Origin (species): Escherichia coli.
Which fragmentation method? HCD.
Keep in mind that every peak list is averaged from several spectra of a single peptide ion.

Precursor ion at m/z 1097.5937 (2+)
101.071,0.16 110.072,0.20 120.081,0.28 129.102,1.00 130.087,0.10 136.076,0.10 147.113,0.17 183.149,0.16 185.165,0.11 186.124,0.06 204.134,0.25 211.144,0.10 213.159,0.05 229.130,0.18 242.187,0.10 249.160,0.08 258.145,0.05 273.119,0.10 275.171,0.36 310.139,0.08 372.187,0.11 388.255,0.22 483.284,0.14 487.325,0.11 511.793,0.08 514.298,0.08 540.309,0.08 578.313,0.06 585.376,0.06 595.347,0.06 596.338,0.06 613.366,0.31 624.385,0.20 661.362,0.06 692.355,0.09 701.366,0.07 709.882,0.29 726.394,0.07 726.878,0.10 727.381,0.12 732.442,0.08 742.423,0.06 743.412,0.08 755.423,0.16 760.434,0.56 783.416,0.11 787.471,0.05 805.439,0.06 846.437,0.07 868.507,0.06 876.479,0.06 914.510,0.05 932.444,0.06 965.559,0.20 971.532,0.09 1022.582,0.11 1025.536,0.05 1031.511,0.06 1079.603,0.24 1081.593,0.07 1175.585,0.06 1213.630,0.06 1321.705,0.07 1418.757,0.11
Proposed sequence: KLNSAVFP[Oxidation]GGQGGPLMHVIAGK
Est. probability: 0.99
Elemental formula: C98H160N28O27S
Calculated monoisotopic mass: 2193.1728 Da
Matched intensity: 72%
Order not shown by the fragments: K1-L2, N3-A5, G9-Q11
What each peak is:
m/z 147.113: y(1)
m/z 204.134: y(2)
m/z 275.171: y(3)
m/z 388.255: y(4)
m/z 487.325: y(5)
m/z 624.385: y(6)
m/z 755.423: y(7)
m/z 868.507: y(8)
m/z 965.559: y(9)
m/z 1022.582: y(10)
m/z 1079.603: y(11)
m/z 540.309: y(11)^2+
m/z 1321.705: y(14)
m/z 661.362: y(14)^2+
m/z 242.187: b(2)
m/z 514.298: b(5)
m/z 613.366: b(6)
m/z 760.434: b(7)
m/z 129.102: y(1)-H2O
m/z 130.087: y(1)-NH3
m/z 186.124: y(2)-H2O
m/z 258.145: y(3)-NH3
m/z 596.338: b(6)-NH3
m/z 742.423: b(7)-H2O
m/z 743.412: b(7)-NH3
m/z 585.376: a(6)
m/z 732.442: a(7)
m/z 183.149: PL-CO internal
m/z 185.165: VI-CO internal
m/z 211.144: PL internal
m/z 213.159: VI internal
m/z 273.119: NSA internal
m/z 372.187: NSAV internal
m/z 578.313: PLMHV internal
m/z 101.071: immonium Q
m/z 110.072: immonium H
m/z 120.081: immonium F